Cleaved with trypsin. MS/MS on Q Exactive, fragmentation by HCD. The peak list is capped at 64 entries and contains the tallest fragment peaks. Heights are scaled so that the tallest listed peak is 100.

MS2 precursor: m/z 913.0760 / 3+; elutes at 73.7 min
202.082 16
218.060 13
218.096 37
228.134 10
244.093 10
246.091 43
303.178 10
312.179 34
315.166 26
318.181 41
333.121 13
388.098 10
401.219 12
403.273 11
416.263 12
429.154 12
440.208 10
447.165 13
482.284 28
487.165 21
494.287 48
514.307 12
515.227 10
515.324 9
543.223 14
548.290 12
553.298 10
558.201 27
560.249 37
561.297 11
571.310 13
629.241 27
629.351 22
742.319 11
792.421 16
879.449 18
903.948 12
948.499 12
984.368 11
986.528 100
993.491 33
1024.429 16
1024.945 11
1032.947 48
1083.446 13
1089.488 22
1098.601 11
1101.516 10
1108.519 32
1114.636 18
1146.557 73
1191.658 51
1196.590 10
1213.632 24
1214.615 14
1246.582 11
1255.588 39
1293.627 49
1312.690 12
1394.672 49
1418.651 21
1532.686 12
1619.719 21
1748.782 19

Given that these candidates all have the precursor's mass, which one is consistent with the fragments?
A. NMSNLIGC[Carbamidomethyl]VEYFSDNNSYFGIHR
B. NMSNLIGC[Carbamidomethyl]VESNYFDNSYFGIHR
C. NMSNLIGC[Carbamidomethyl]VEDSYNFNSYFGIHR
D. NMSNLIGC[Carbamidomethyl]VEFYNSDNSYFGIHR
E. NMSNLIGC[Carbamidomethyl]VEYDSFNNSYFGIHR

Answer: B
Count of matched b and y ions: 15 for A, 19 for B, 15 for C, 16 for D and 15 for E.

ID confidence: 0.99
What each peak is: 312.179 [y(2)], 482.284 [y(4)], 629.351 [y(5)], 792.421 [y(6)], 879.449 [y(7)], 993.491 [y(8)], 1108.519 [y(9)], 1255.588 [y(10)], 1418.651 [y(11)], 1532.686 [y(12)], 1619.719 [y(13)], 1748.782 [y(14)], 1032.947 [y(17)++], 1089.488 [y(18)++], 1246.582 [y(21)++], 246.091 [b(2)], 333.121 [b(3)], 447.165 [b(4)], 560.249 [b(5)], 1024.429 [y(17)-NH3++], 429.154 [b(4)-H2O], 543.223 [b(5)-NH3], 218.096 [a(2)], 315.166 [SNL internal], 318.181 [FGI internal]